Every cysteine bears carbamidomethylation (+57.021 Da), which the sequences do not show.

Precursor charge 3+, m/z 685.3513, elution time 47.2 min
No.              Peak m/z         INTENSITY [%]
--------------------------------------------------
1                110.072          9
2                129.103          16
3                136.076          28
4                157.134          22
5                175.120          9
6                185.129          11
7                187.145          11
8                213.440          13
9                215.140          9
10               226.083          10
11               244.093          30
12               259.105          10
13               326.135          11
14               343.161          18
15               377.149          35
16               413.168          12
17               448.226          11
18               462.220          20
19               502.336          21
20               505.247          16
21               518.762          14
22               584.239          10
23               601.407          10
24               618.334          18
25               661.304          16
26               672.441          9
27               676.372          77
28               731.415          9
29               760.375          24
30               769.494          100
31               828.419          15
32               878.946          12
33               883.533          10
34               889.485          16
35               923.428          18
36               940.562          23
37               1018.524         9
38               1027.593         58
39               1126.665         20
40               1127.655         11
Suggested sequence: ALSDHHVYLEGTLLKPNM[Oxidation]
Certainty: 80%
Runners-up: ALSDHHVYLEGTLLKP[Oxidation]NM (15%)
The site of the modification is ambiguous.
Marked peaks (first sequence): imm H = 110.072 | imm Y = 136.076 | a2 = 157.134 | b2 = 185.129 | y3 = 377.149 | b8(2+) = 462.220 | y4 = 505.247 | b9(2+) = 518.762 | y5 = 618.334 | b6 = 661.304 | y6 = 731.415 | b7 = 760.375 | y8 = 889.485 | b8 = 923.428 | y9 = 1018.524

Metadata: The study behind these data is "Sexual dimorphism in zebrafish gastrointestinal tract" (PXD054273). The biological source of the sample is Danio rerio. Conditions of this sample: material: gastrointestinal tract. Enzyme used for proteolysis: trypsin. Instrument: Q Exactive HF, HCD.